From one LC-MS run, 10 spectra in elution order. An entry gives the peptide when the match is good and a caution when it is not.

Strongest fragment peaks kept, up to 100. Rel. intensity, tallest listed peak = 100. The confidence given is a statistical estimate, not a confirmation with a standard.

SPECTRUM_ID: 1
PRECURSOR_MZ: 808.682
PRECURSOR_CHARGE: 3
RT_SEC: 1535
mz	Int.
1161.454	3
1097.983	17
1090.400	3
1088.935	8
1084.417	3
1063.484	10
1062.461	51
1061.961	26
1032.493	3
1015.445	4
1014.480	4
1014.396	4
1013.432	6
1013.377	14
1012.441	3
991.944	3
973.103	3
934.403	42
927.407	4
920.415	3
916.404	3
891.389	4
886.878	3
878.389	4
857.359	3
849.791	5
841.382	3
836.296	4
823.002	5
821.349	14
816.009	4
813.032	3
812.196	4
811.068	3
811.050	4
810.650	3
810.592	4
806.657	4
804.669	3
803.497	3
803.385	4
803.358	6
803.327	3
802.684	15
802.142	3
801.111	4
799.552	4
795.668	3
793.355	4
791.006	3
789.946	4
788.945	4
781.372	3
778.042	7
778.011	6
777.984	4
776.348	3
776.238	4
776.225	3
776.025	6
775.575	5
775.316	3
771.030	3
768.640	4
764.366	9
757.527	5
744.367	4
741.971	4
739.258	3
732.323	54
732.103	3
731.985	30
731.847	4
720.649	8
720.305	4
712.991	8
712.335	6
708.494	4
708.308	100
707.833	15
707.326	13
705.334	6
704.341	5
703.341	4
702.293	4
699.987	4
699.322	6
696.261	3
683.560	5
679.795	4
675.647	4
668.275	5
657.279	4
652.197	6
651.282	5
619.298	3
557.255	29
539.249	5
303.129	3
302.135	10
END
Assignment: TEAPGTPEGPEPERPS[+79.9663]PGDGNPR
Estimated probability: 90%
Chemical formula: C97H151N30O41P
Explained intensity: 50%
Stretches of unproven order: T1-E2, G5-T6, P7-E8, G9-E11, P12-S16, P17-R23
Labelled peaks: {"302.135": "b3", "539.249": "b6-H2O", "557.255": "b6", "679.795": "y12^2", "708.308": "y20^3", "712.335": "y7", "731.985": "y21^3", "732.323": "y21^3 isotope", "776.025": "precursor-H3PO4^3", "802.684": "precursor-H2O^3", "821.349": "y15^2", "934.403": "y17^2", "1013.432": "y19^2", "1061.961": "y20^2", "1062.461": "y20^2 isotope"}

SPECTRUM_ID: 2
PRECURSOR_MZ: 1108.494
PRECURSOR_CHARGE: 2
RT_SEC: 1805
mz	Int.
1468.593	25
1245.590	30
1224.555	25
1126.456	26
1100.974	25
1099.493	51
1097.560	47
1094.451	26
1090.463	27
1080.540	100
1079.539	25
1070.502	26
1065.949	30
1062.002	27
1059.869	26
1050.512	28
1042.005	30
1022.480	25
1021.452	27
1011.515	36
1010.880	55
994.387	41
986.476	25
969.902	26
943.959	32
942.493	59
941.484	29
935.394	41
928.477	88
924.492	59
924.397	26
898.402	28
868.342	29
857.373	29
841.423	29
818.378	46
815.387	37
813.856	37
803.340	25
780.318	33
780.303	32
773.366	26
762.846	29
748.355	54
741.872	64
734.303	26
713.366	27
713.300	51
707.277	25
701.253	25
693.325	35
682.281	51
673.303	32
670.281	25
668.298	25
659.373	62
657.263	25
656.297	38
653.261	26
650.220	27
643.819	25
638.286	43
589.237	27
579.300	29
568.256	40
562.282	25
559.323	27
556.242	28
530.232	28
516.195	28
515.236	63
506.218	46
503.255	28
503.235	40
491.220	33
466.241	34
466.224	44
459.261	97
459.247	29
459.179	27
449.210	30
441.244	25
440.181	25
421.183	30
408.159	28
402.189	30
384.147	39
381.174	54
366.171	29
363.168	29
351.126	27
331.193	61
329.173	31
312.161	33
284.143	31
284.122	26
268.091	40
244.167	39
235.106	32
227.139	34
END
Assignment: QISSSSTGC[+57.0215]LSS[+79.9663]PNATVQSPK
Estimated probability: 75%
Not ruled out: QISSSSTGC[+57.0215]LS[+79.9663]SPNATVQSPK 15%
The doubt is over which residue is modified.
Labelled peaks (best match): {"227.139": "y2-NH3", "244.167": "y2", "312.161": "b3-NH3", "331.193": "y3", "441.244": "y4-H2O", "459.261": "y4", "503.255": "b5", "659.373": "y6", "673.303": "b7-H2O", "748.355": "b8", "813.856": "y15^2", "857.373": "y16^2", "924.492": "y9-NH3", "935.394": "y18-H2O^2", "1021.452": "b10", "1090.463": "b11-H2O", "1097.560": "y11-H3PO4", "1099.493": "precursor-H2O^2", "1468.593": "b14-H2O"}

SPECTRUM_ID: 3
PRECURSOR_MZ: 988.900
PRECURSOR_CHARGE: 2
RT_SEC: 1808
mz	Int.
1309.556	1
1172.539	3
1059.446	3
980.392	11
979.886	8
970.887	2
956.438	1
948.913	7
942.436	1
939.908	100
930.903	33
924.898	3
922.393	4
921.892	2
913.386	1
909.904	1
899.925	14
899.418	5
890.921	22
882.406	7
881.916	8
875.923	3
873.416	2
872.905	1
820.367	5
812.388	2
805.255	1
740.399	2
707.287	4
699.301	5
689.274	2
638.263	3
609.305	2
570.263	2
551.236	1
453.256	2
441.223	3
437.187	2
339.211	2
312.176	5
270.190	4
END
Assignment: RLS[+79.9663]NSS[+79.9663]LC[+57.0215]SIEEEHR
Estimated probability: 95%
Chemical formula: C72H123N25O34P2S
Explained intensity: 62%
Stretches of unproven order: R1-L2, H14-R15
Labelled peaks: {"270.190": "b2", "312.176": "y2", "339.211": "b3-H3PO4", "437.187": "b3", "441.223": "y3", "453.256": "b4-H3PO4", "551.236": "b4", "570.263": "y4", "638.263": "b5", "699.301": "y5", "707.287": "b6-H3PO4", "805.255": "b6", "812.388": "y6", "820.367": "b7-H3PO4", "882.406": "y7-NH3", "899.418": "y7", "939.908": "precursor-H3PO4^2", "979.886": "precursor-H2O^2", "980.392": "precursor-NH3^2", "1059.446": "y8", "1172.539": "y9", "1309.556": "b11-H3PO4"}

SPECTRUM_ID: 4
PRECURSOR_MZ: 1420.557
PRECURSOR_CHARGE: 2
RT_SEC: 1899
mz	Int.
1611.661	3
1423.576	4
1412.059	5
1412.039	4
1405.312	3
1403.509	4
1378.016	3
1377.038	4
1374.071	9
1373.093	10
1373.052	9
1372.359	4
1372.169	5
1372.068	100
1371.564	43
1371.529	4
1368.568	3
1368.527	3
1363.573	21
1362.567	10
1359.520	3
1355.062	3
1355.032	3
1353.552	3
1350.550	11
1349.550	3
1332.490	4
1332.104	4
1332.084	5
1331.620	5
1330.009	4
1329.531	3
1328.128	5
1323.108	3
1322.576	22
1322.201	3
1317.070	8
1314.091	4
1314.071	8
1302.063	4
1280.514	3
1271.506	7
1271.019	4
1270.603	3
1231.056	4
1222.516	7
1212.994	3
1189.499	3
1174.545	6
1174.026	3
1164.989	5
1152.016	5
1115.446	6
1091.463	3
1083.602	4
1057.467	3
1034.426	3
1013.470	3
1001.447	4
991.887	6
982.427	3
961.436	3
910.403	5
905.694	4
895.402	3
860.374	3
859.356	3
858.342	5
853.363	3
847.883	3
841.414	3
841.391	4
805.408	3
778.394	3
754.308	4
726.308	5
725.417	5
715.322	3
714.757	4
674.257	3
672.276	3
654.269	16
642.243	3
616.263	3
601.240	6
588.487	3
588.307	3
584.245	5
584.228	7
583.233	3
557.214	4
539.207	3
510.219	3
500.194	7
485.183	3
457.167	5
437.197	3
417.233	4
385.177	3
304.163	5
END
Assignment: SPDEATAADQES[+79.9663]EDDLSASRTS[+79.9663]LER
Estimated probability: 45%
Not ruled out: SPDEATAADQESEDDLS[+79.9663]ASRTS[+79.9663]LER 15%; SPDEATAADQES[+79.9663]EDDLSASRT[+79.9663]SLER 10%; SPDEATAADQESEDDLSAS[+79.9663]RTS[+79.9663]LER 10%
The doubt is over which residue is modified.
Labelled peaks (best match): {"304.163": "y2", "500.194": "b5", "583.233": "b6-H2O", "584.245": "y4", "601.240": "b6", "654.269": "b7-H2O", "672.276": "b7", "715.322": "y12^2", "841.391": "y6", "858.342": "b9", "910.403": "y7-H2O", "982.427": "y8-NH3", "991.887": "y16^2", "1115.446": "b11", "1271.019": "y22^2", "1368.527": "y24-NH3^2", "1371.564": "precursor-H3PO4^2", "1372.068": "precursor-H3PO4^2 isotope", "1377.038": "y24^2", "1412.039": "precursor-NH3^2"}

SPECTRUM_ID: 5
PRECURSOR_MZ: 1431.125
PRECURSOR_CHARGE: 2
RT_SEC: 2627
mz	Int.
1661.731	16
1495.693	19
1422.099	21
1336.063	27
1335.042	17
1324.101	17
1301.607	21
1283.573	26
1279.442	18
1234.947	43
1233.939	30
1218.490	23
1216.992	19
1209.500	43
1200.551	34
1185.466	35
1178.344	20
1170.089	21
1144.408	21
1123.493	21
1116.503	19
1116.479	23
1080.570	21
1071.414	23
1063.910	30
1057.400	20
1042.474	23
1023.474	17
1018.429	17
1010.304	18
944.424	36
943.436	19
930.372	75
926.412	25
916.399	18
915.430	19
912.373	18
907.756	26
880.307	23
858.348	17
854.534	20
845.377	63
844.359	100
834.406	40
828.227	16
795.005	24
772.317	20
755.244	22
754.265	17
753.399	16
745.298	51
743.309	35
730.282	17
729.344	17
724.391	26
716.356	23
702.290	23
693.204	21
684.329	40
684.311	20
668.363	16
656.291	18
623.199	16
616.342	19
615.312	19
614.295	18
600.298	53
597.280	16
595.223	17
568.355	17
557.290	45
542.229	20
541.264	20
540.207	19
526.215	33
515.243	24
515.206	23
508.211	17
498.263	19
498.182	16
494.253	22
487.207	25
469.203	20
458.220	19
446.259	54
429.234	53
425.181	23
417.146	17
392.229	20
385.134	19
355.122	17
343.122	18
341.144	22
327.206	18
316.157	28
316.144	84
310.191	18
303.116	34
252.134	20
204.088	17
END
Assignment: TDVIQGDDVADATSEVEVSSTS[+79.9663]ETTPK
Estimated probability: 25%
Not ruled out: TDVIQGDDVADATSEVEVSSTSETT[+79.9663]PK 25%; TDVIQGDDVADATSEVEVSS[+79.9663]TSETTPK 20%; TDVIQGDDVADATSEVEVSST[+79.9663]SETTPK 10%
The doubt is over which residue is modified.
Labelled peaks (best match): {"316.144": "b3", "327.206": "y3-H2O", "429.234": "b4", "446.259": "y4", "557.290": "b5", "597.280": "b6-NH3", "729.344": "b7", "772.317": "y14-NH3^2", "844.359": "b8", "912.373": "y8-H2O", "926.412": "b9-NH3", "930.372": "y8", "943.436": "b9", "1116.479": "y10", "1200.551": "b12", "1216.992": "y23^2", "1283.573": "b13-H2O", "1301.607": "b13", "1422.099": "precursor-H2O^2", "1661.731": "y15"}

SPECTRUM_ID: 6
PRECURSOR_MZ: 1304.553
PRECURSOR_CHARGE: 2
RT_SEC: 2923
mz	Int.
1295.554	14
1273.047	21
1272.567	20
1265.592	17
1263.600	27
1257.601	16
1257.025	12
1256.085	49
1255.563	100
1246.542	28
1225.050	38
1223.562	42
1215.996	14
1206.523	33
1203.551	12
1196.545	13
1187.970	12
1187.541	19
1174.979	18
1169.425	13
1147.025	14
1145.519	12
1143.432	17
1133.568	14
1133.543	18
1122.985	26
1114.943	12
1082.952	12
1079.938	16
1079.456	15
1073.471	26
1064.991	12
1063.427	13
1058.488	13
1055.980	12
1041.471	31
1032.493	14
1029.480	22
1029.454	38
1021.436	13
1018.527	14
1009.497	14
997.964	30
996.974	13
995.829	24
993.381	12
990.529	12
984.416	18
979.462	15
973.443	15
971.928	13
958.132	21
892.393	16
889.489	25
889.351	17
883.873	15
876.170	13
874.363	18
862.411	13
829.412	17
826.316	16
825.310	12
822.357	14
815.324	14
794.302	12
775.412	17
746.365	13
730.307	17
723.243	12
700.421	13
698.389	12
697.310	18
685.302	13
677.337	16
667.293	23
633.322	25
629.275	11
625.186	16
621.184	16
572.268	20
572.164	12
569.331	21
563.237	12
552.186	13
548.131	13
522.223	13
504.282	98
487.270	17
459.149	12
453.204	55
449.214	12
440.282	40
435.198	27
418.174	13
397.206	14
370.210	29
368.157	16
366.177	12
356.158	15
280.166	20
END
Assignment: FAFSPLS[+79.9663]EEEEEDEQKEPM[+15.9949]LK
Estimated probability: 70%
Not ruled out: FAFS[+79.9663]PLSEEEEEDEQKEPM[+15.9949]LK 20%
The doubt is over which residue is modified.
Labelled peaks (best match): {"366.177": "b3", "435.198": "b4-H2O", "440.282": "y4-CH4SO", "453.204": "b4", "504.282": "y4", "633.322": "y5", "889.489": "y7", "1018.527": "y8", "1029.454": "y17-H3PO4^2", "1133.543": "y9", "1174.979": "b19^2", "1255.563": "precursor-H3PO4^2", "1295.554": "precursor-H2O^2"}

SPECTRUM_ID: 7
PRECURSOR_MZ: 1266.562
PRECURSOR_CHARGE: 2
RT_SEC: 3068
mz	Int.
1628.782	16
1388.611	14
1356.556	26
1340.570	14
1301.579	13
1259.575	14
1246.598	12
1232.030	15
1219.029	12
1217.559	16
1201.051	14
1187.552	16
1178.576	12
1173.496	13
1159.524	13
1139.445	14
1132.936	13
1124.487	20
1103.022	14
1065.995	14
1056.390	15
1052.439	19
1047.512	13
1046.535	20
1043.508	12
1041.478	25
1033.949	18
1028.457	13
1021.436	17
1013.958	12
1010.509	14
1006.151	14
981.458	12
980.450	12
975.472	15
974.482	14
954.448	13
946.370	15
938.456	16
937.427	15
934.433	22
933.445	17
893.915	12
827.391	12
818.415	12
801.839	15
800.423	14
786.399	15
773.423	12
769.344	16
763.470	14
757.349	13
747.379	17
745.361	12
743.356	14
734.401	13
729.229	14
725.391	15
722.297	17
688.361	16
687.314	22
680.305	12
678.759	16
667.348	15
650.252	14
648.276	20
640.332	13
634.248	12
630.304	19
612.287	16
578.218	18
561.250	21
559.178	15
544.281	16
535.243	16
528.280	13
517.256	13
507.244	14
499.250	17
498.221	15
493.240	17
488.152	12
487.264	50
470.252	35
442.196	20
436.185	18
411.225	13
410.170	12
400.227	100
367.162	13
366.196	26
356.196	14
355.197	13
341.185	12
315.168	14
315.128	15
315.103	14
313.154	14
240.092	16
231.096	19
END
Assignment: ATLSSTSGLDLMSESGEGEIS[+79.9663]PQR
Estimated probability: 85%
Not ruled out: ATLSSTSGLDLMSES[+79.9663]GEGEISPQR 5%
The doubt is over which residue is modified.
Chemical formula: C99H167N28O45PS
Explained intensity: 22%
Stretches of unproven order: A1-L9, M12-E14, G16-E19, I20-S21, P22-R24
Labelled peaks (best match): {"355.197": "b4-H2O", "400.227": "y3", "630.304": "b7-H2O", "680.305": "y5", "687.314": "b8-H2O", "800.423": "b9-H2O", "818.415": "b9", "893.915": "y17-H3PO4^2", "933.445": "b10", "937.427": "y18-H3PO4^2", "954.448": "y9-H3PO4", "1041.478": "y10-H3PO4", "1046.535": "b11", "1052.439": "y9", "1139.445": "y10", "1217.559": "precursor-H3PO4^2", "1246.598": "b13-H2O", "1388.611": "y13-H3PO4"}

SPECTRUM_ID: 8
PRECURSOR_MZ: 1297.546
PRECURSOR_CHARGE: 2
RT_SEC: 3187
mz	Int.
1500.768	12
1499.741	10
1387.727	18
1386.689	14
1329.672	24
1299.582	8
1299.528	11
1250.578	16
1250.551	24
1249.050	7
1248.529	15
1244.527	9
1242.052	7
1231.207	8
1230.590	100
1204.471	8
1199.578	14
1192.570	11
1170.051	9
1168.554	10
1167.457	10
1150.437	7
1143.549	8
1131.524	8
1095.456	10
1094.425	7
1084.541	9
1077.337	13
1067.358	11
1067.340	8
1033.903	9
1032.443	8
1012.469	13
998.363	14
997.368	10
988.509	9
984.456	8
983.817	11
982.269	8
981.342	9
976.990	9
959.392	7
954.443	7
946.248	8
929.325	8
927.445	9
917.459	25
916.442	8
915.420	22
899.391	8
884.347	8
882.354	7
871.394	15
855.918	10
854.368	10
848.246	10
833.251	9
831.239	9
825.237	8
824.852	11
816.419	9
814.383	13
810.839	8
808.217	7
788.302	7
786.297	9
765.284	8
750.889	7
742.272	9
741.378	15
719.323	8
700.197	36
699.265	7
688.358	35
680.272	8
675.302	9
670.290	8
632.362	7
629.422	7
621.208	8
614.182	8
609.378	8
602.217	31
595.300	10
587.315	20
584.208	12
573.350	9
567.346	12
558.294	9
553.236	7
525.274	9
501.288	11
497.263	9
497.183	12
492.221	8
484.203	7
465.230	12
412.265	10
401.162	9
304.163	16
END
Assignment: S[+79.9663]FNSDS[+79.9663]PSIIGVPSETQTSPVER
Estimated probability: 50%
Not ruled out: SFNS[+79.9663]DS[+79.9663]PSIIGVPSETQTSPVER 35%; S[+79.9663]FNS[+79.9663]DSPSIIGVPSETQTSPVER 10%
The doubt is over which residue is modified.
Labelled peaks (best match): {"304.163": "y2", "567.346": "int(PSIIGV)", "587.315": "y5", "688.358": "y6", "700.197": "b6-H3PO4", "741.378": "y14-H2O^2", "816.419": "y7", "917.459": "y8", "982.269": "b8", "997.368": "b9-H3PO4", "1077.337": "b9-H2O", "1131.524": "y21-H2O^2", "1167.457": "b11-H3PO4", "1230.590": "y11", "1329.672": "y12", "1386.689": "y13", "1499.741": "y14"}

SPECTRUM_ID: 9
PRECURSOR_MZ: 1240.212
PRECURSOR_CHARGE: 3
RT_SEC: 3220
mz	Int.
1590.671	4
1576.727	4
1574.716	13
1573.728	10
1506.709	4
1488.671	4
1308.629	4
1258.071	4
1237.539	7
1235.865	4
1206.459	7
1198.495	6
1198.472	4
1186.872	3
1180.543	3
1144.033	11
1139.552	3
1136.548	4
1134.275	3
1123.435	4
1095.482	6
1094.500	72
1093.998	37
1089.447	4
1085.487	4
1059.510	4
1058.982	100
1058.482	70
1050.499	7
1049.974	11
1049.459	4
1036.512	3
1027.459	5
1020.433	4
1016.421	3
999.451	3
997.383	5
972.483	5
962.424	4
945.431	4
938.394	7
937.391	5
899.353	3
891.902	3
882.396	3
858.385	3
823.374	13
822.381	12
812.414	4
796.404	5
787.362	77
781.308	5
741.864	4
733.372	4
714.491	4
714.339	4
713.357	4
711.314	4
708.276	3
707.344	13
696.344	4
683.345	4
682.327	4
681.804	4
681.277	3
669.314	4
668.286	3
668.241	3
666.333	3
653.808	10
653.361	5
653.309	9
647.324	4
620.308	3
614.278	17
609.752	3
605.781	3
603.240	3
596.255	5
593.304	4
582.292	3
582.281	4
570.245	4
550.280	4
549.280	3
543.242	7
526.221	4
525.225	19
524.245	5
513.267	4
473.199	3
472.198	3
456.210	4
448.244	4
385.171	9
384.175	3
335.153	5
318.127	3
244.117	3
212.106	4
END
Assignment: LASPSGS[+79.9663]TSS[+79.9663]GLEVVAPEGTSAPGGGPGTLDDSATIC[+57.0215]R
Estimated probability: 20%
Not ruled out: LAS[+79.9663]PSGSTSS[+79.9663]GLEVVAPEGTSAPGGGPGTLDDSATIC[+57.0215]R 20%; LASPSGS[+79.9663]TS[+79.9663]SGLEVVAPEGTSAPGGGPGTLDDSATIC[+57.0215]R 15%; LAS[+79.9663]PSGSTS[+79.9663]SGLEVVAPEGTSAPGGGPGTLDDSATIC[+57.0215]R 10%
The doubt is over which residue is modified.
Labelled peaks (best match): {"318.127": "y2-NH3", "335.153": "y2", "385.171": "int(PEGT)", "513.267": "b6", "543.242": "int(PEGTSA)", "549.280": "y4", "582.292": "b7-H3PO4", "620.308": "y5", "653.309": "y12^2", "653.808": "y12^2 isotope", "683.345": "b8-H3PO4", "707.344": "y6", "781.308": "b8", "787.362": "y16^2", "822.381": "y7", "937.391": "y8", "945.431": "y20^2", "1049.459": "y22-H2O^2", "1049.974": "y22-NH3^2", "1050.499": "y9", "1058.482": "y22^2", "1058.982": "y22^2 isotope", "1085.487": "y23-NH3^2", "1093.998": "y23^2", "1094.500": "y23^2 isotope", "1573.728": "y16"}

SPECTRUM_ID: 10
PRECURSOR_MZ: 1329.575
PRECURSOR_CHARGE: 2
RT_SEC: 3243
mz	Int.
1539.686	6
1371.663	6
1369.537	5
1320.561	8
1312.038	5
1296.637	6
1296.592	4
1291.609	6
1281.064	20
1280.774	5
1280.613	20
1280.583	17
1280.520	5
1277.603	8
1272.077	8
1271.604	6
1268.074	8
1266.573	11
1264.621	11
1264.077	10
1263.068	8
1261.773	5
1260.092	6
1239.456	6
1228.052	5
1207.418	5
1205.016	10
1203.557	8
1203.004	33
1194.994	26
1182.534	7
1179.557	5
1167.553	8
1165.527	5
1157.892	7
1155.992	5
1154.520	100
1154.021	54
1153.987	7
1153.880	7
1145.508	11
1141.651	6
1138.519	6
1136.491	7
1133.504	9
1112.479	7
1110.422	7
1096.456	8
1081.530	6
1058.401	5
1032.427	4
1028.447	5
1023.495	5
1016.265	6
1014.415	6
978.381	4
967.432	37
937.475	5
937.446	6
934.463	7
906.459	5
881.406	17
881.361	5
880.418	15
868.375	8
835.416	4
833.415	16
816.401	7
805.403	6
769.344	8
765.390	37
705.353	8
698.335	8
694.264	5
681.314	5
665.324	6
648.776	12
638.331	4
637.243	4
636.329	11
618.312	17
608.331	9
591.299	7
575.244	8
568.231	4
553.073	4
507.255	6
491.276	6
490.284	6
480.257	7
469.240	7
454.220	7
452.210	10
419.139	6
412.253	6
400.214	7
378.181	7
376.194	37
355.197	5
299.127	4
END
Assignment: GPVPGDLS[+79.9663]QTSEDQSLSDFEISNR
Estimated probability: 70%
Not ruled out: GPVPGDLSQTS[+79.9663]EDQSLSDFEISNR 15%; GPVPGDLSQT[+79.9663]SEDQSLSDFEISNR 10%
The doubt is over which residue is modified.
Labelled peaks (best match): {"376.194": "y3", "618.312": "y5", "636.329": "b7", "705.353": "b8-H3PO4", "765.390": "y6", "833.415": "b9-H3PO4", "880.418": "y7", "934.463": "b10-H3PO4", "967.432": "y8", "1014.415": "b10-H2O", "1032.427": "b10", "1154.021": "y21-H3PO4^2", "1154.520": "y21-H3PO4^2 isotope", "1167.553": "y10", "1203.004": "y21^2", "1203.557": "y22-H3PO4^2", "1277.603": "y11-H2O", "1280.583": "precursor-H3PO4^2", "1320.561": "precursor-H2O^2", "1539.686": "y13"}

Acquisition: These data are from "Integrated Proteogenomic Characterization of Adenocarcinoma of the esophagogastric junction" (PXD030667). Taxon: Homo sapiens. Protease for the digest: trypsin. Instrument: autoflex.